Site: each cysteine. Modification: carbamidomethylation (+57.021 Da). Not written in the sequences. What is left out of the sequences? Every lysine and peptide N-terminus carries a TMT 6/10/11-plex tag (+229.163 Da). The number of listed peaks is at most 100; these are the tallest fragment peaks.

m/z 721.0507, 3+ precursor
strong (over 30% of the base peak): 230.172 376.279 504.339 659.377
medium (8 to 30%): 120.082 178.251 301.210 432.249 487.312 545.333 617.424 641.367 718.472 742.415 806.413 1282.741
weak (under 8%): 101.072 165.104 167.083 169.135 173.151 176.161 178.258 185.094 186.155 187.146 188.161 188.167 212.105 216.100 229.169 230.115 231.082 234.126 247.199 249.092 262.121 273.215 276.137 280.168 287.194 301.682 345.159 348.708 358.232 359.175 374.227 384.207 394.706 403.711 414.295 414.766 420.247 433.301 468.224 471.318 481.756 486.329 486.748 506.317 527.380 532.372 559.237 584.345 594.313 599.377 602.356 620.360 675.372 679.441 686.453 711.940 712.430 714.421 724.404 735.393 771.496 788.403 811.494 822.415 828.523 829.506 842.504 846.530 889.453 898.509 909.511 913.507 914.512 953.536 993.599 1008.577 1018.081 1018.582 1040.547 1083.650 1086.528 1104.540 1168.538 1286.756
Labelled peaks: y1 = 376.28; y2 = 504.34; y3 = 617.42; y4 = 718.47; y5 = 846.53; y6 = 993.60; b4 = 675.37; b5 = 806.41; b8 = 1168.54; y2-H2O = 486.33; y2-NH3 = 487.31; y5-H2O = 828.52; y5-NH3 = 829.51; y5-H2O++ = 414.77; b5-H2O = 788.40; b6-CH4SO = 889.45; b8-CH4SO = 1104.54; a1 = 420.25; int. LGGM = 359.18; imm(Q) = 101.07; imm(F) = 120.08; whole tag = 230.17
Possible peptides:
1. W(diox)LGGMM(ox)TNFQTIQK (85%)
Modifications: dioxidation on W1 and oxidation on M6
Monoisotopic mass: 2160.1113 Da
Mass error: +8.8 ppm
Explained intensity: 48%
Backbone bonds with an ion: 8 of 13
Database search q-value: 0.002
Protein match: Small ribosomal subunit protein uS2 (rpsB, B8FRG5)
Observed mass: 2160.130 Da
Residues the ladder does not order: W1-G4, M6-N8

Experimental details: Species: Desulfitobacterium hafniense DCB-2. The digest was prepared with trypsin. Setup: Orbitrap Fusion Lumos, HCD.